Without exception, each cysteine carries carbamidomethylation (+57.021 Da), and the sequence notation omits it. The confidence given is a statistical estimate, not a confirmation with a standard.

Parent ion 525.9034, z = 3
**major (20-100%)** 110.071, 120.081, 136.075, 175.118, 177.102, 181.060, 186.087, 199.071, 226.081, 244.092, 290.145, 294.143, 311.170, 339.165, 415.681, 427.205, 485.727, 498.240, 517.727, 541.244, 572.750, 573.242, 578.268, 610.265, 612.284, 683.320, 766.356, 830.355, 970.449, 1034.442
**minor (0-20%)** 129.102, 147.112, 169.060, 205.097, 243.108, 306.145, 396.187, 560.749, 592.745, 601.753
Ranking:
* ENLGQGFM(+15.99)ANAHDR (prob. 99%)
Precursor mass error: -0.8 ppm | Species: Canis lupus
Peak labels: 175.118 [y1], 290.145 [y2], 427.205 [y3], 498.240 [y4], 612.284 [y5], 683.320 [y6], 830.355 [y7], 415.681 [y7++], 1034.442 [y9], 517.727 [y9++], 610.265 [y11++], 244.092 [b2], 766.356 [y7-CH4SO], 970.449 [y9-CH4SO], 485.727 [y9-CH4SO++], 572.750 [y10-H2O++], 573.242 [y10-NH3++], 578.268 [y11-CH4SO++], 601.753 [y11-NH3++], 226.081 [b2-H2O], 339.165 [b3-H2O], 396.187 [b4-H2O], 177.102 [int(GF-CO)], 186.087 [int(GQ)], 205.097 [int(GF)], 243.108 [int(GQG)], 110.071 [imm(H)], 120.081 [imm(F)]

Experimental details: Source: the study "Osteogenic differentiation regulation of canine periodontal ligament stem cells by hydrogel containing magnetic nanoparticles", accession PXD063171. Sample from Canis lupus lupus. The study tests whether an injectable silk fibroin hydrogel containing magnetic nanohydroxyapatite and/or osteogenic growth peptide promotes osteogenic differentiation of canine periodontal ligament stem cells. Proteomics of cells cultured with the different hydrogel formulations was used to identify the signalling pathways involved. Protease for the digest: trypsin. Mass spectrometer: Q Exactive.